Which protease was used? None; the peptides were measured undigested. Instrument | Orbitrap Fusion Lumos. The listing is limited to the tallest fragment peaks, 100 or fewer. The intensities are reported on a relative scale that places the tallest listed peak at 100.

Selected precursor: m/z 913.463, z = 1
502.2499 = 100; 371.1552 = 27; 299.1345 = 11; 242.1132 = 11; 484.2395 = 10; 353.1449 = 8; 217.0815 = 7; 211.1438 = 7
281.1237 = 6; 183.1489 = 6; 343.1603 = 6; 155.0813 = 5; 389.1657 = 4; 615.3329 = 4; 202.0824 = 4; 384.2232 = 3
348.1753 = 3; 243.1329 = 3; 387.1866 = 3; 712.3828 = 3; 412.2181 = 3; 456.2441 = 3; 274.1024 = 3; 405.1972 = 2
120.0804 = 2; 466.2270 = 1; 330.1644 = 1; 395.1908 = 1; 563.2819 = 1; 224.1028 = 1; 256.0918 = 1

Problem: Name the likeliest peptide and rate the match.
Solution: {"NSPLPGSEL": "confident"}

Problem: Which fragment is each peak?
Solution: 502.2499 = y5+ | 371.1552 = int(PGSE) | 299.1345 = b3+ | 242.1132 = int(PGS) | 484.2395 = y5-H2O+ | 217.0815 = int(SE) | 211.1438 = int(PL) | 183.1489 = int(PL-CO) | 155.0813 = int(PG) | 615.3329 = y6+ | 202.0824 = b2+ | 384.2232 = a4+ | 348.1753 = y3+ | 243.1329 = y2-H2O+ | 387.1866 = y4-H2O+ | 712.3828 = y7+ | 412.2181 = b4+ | 274.1024 = int(GSE) | 405.1972 = y4+ | 330.1644 = y3-H2O+ | 395.1908 = b4-NH3+ | 224.1028 = int(PGS-H2O) | 256.0918 = int(GSE-H2O)